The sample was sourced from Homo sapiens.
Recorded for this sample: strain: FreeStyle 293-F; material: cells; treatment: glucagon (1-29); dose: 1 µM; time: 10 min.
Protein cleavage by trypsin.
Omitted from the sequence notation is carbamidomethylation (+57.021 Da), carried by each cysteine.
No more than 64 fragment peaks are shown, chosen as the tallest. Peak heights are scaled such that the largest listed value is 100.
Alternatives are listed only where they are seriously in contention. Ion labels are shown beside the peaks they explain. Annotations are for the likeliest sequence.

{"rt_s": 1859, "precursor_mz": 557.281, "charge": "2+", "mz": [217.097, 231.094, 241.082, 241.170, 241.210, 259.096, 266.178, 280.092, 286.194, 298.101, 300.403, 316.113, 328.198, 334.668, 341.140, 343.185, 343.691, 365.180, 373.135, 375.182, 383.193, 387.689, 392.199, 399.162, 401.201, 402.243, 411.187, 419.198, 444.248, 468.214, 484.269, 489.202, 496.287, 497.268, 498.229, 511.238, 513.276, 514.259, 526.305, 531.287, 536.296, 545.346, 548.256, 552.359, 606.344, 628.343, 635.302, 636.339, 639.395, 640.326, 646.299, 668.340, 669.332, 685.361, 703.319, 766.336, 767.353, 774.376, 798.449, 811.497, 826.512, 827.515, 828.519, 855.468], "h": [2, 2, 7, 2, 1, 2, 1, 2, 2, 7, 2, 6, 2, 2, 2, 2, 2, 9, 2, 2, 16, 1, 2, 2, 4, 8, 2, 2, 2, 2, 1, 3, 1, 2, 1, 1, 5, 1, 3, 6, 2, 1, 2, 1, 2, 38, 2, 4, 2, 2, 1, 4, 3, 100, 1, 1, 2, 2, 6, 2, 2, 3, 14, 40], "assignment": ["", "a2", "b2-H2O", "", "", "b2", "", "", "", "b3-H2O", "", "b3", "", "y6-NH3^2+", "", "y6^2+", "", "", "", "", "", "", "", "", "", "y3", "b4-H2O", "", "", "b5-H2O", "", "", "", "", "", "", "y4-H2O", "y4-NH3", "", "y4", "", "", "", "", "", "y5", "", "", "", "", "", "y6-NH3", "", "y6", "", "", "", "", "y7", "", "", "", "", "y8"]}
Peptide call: EEGIGPENLR [very strong]
Formula: C46H76N14O18; Theoretical neutral mass: 1112.5462 Da; Protein: Acetyl-CoA carboxylase 1 (ACACA, Q13085); Protein positions: 1789-1798; Precursor neutral mass: 1112.547 Da